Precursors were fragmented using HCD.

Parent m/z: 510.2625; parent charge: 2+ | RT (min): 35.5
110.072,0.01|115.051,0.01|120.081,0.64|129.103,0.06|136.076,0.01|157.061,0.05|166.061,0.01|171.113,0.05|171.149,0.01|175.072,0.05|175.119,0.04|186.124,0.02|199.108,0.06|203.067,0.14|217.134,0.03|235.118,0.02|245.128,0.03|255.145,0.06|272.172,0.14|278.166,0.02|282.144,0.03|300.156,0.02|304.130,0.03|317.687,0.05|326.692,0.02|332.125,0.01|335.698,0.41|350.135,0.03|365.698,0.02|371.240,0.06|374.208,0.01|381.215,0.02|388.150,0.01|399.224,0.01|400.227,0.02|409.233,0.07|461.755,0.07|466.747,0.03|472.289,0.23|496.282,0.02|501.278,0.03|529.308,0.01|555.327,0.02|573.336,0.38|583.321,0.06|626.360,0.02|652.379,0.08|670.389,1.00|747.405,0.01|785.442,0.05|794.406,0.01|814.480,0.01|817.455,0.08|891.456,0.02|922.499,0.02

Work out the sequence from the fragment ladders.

The neutral mass of the precursor (m/z 510.2625, 2+) is 1018.510 Da.

y series from the C-terminal end, starting value H2O + H+ (19.018):
y1 175.119: +156.101 = R
y2 272.172: +97.053 = P
y3 371.240: +99.068 = V
y4 472.289: +101.049 = T
y5 573.336: +101.047 = T
y6 670.389: +97.053 = P
y7 817.455: +147.066 = F
Step from the last y ion to MH+: 202.06 = a gap that could be A + M, or D + S

b ladder (N-terminus first), start = proton (1.007):
b2 203.067: +202.060 = a gap that could be A + M, or D + S
b3 350.135: +147.068 = F

These steps get as far as [gap 202.060]FPTTVPR, leaving the gaps open.

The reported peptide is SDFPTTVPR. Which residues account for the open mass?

202.060 = SD (calculated 202.059)
Calculated mass 1018.508 Da; observed 1018.510 Da.

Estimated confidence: very strong
Annotated peaks:
Imm-F	120.081
PT-CO internal	171.113
a2+	175.072
y1+	175.119
PT internal	199.108
b2+	203.067
FP-CO internal	217.134
FP internal	245.128
y2-NH3+	255.145
y2+	272.172
y5-H2O++	278.166
PTT-H2O internal	282.144
PTT internal	300.156
y6-H2O++	326.692
b3-H2O+	332.125
y6++	335.698
b3+	350.135
y3+	371.240
PTTV internal	399.224
y7-H2O++	400.227
y7++	409.233
y8++	466.747
y4+	472.289
y5-H2O+	555.327
y5+	573.336
y6-H2O+	652.379
y6+	670.389
y7+	817.455